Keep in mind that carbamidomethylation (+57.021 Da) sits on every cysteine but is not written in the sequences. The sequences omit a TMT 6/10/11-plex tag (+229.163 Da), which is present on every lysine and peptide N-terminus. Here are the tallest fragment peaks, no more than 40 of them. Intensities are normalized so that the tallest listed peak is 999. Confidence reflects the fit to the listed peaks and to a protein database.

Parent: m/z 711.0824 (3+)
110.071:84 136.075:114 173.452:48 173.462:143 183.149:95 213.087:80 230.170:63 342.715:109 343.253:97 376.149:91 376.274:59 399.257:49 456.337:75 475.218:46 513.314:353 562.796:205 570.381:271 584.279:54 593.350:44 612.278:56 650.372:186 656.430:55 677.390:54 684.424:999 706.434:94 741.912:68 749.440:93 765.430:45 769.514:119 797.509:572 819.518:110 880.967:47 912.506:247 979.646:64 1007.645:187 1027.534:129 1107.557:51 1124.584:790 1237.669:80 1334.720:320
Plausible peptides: {"LLNNLPLPDYVHPQLR": "99%"}
Modified residues: only the fixed ones
Calculated mass: 2130.2152 Da
Precursor error: +4.7 ppm
Backbone bonds with an ion: 12 of 15
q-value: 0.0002
Precursor neutral mass: 2130.225 Da
Order taken from the database: P13-R16
Assigned peaks: y4 513.31, y5 650.37, y6 749.44, y7 912.51, y8 1027.53, y9 1124.58, y9(2+) 562.80, y10 1237.67, y11 1334.72, b1 343.25, b2 456.34, b3 570.38, b4 684.42, b5 797.51, b7 1007.65, y9-NH3 1107.56, a4 656.43, a5 769.51, a7 979.65, internal PD 213.09, internal PDY 376.15, internal PDYV 475.22, internal PDYVH 612.28, imm H 110.07, imm Y 136.08, tag ion 230.17

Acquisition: Derived from Homo sapiens. Conditions of this sample: material: sperm from semen; clinical group: normal. Proteolysis: trypsin. The measurements used Orbitrap Fusion as the mass spectrometer and HCD for fragmentation.